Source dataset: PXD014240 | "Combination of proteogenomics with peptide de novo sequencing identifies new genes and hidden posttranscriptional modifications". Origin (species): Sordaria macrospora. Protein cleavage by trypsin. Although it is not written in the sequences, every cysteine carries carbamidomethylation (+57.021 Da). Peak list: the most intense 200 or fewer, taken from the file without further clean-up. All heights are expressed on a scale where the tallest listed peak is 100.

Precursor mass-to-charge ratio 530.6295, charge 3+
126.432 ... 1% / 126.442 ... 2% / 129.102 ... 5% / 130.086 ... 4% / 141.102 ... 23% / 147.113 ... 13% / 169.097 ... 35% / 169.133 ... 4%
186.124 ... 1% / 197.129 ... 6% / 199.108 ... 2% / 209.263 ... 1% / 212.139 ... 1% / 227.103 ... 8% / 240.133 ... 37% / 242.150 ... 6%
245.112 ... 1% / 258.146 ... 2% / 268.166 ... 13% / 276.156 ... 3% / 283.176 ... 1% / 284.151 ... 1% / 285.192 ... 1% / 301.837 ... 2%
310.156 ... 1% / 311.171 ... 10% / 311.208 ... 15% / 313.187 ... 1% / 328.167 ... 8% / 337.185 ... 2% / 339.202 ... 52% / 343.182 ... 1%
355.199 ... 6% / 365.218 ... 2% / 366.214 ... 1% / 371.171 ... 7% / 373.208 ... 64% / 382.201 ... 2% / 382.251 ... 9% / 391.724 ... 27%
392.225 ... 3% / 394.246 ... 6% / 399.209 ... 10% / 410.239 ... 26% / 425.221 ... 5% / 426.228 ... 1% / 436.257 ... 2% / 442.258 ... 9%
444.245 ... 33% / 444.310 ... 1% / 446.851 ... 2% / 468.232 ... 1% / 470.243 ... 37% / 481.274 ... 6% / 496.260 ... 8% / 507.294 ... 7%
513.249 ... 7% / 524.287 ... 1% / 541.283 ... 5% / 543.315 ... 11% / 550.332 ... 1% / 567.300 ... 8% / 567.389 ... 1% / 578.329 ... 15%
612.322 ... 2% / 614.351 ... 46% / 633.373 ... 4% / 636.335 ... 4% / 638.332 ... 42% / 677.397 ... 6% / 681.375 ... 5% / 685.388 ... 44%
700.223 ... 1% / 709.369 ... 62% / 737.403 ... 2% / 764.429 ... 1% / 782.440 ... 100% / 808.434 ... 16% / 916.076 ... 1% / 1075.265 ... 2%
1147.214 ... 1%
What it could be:
1. MPVAAPAAVPAAVAPEK - almost certain
Mods: none
Elemental formula: C72H120N18O20S
Theoretical neutral mass: 1588.8647 Da
Error: +1.2 ppm
Matched intensity: 84%
Cleavages seen: 14 of 16
Source protein: PH domain-containing protein (SMACR_06313, A0A8S9A2Y7)
Ion assignments: y(8) 782.440, y(3) 373.208, b(8) 709.369, internal PVAA 339.202, y(6) 614.351, y(7) 685.388, b(7) 638.332, b(5) 470.243, internal AAP 240.133, internal AP 169.097, y(4) 444.245, y(8)++ 391.724, internal PAAVA 410.239, internal AP-CO 141.102, b(9) 808.434, y(1) 147.113, internal PVA 268.166, y(5) 543.315, internal AAPA 311.171, b(4) 399.209, internal PE 227.103, b(3) 328.167, b(6) 567.300, internal PVAAPA 507.294, y(3)-H2O 355.199, internal VAA 242.150, internal PV 197.129, a(8) 681.375, y(1)-H2O 129.102, y(1)-NH3 130.086, internal PV-CO 169.133, y(2) 276.156, y(8)++ iso1 392.225, internal PVAAP 436.257, internal PE-CO 199.108, y(2)-H2O 258.146, internal AAVA 313.187, y(8)-H2O 764.429, b(3)-H2O 310.156